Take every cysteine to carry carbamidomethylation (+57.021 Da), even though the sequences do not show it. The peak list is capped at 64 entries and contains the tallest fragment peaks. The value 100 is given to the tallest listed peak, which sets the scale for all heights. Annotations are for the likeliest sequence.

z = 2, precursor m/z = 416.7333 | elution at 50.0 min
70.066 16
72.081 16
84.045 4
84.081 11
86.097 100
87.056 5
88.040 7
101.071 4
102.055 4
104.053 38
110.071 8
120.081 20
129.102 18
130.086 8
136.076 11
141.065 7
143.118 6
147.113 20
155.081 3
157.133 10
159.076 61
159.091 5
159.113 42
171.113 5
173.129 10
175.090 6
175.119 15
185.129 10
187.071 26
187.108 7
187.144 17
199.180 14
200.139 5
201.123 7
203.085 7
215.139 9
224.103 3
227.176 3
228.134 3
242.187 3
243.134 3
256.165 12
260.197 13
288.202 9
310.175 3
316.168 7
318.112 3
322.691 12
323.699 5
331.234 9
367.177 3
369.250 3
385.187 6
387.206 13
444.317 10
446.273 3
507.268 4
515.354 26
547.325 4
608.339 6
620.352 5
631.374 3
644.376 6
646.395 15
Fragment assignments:
* 147.113 = y1 +K
* 260.197 = y2 +I
* 331.234 = y3 +A
* 444.317 = y4 +L
* 515.354 = y5 +A
* 646.395 = y6 +M
* 323.699 = y6^2
* 187.071 = b2 +DA
* 318.112 = b3 +M
* 129.102 = y1-18
* 130.086 = y1-17
* 242.187 = y2-18
* 88.040 = a1
* 159.076 = a2
* 157.133 = internal-AL-28
* 175.090 = internal-AM-28
* 185.129 = internal-AL
* 203.085 = internal-AM
* 256.165 = internal-ALA
* 316.168 = internal-MAL
* 369.250 = internal-ALAI
* 387.206 = internal-AMAL
* 84.081 = imm K-17
* 86.097 = imm L/I
* 104.053 = imm M
Sequences that fit:
1) DAMALAIK (prob. 99%)
PTMs: none; Theoretical neutral mass: 831.4524 Da; Precursor error: -0.5 ppm; Matched intensity: 58%; Bond coverage: 6 of 7; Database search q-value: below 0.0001; Source protein: Proteasome subunit alpha type (A0A7M7QWT6); Location: 188-195; Measured neutral mass: 831.452 Da; Stretches of unproven order: D1-A2

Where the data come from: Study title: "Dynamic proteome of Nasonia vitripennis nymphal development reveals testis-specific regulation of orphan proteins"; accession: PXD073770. The biological material was derived from Nasonia vitripennis. Proteins were cut into peptides with trypsin. The mass spectrometer was Q Exactive HF.